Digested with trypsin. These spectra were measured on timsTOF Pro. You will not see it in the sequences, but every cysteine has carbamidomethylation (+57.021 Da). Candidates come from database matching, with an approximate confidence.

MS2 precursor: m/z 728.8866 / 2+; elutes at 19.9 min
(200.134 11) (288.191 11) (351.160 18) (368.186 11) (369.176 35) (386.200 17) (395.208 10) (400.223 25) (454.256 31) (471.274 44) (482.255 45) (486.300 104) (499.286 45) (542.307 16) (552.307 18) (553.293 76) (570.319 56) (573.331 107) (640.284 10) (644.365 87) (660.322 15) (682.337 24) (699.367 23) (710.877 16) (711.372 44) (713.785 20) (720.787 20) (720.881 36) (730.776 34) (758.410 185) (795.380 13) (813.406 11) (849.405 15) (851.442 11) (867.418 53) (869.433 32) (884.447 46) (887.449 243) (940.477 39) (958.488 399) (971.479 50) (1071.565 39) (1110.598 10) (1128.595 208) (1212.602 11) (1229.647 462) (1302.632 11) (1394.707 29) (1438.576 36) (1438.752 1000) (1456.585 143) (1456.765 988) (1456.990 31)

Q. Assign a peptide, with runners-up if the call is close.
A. QVTGLAENASPTIR 0.99

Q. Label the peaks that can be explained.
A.
a2 200.13
b4-H2O 368.19
b4-NH3 369.18
b4 386.20
b5-NH3 482.26
y4 486.30
b5 499.29
b6-H2O 552.31
b6-NH3 553.29
b6 570.32
y5 573.33
y6 644.37
b7-NH3 682.34
b7 699.37
y7 758.41
b8-H2O 795.38
b8 813.41
b9-NH3 867.42
y8-H2O 869.43
b9 884.45
y8 887.45
y9-H2O 940.48
y9 958.49
b10 971.48
y10 1071.57
y11-H2O 1110.60
y11 1128.60
y12-NH3 1212.60
y12 1229.65
parent 1456.77

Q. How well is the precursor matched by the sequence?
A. The theoretical m/z is 728.8914, which gives an error of -6.5 ppm.

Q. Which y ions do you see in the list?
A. y4, y5, y6, y7, y8, y9, y10, y11 and y12.